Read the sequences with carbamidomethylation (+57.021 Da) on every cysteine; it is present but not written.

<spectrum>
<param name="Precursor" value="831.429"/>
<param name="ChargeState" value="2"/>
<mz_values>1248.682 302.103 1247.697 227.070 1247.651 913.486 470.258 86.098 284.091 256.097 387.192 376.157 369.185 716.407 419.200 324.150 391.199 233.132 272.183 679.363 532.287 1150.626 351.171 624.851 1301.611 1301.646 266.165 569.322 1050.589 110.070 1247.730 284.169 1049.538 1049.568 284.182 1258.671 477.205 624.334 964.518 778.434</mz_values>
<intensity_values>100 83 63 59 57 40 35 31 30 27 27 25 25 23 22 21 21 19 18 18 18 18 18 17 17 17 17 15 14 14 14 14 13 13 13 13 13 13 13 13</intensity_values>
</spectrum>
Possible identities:
#1 EDGLPTGYLFVWHK | 99%
Modified residues: none | Calculated monoisotopic mass: 1660.8249 Da | Intensity explained: 41% | Observed mass: 1660.843 Da | Residues whose order the peaks leave open: E1-G3, G7-L9, H13-K14
Annotation:
y2 284.17
y3 470.26
y4 569.32
y5 716.41
y8 1049.57
y9 1150.63
y10 1247.65
y10²⁺ 624.33
b3 302.10
y2-H2O 266.17
b2-H2O 227.07
b3-H2O 284.09
imm(L/I) 86.10
imm(H) 110.07

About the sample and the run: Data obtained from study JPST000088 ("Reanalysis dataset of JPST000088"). Material from Homo sapiens was analysed. enzyme=trypsin. MS used: TripleTOF 5600.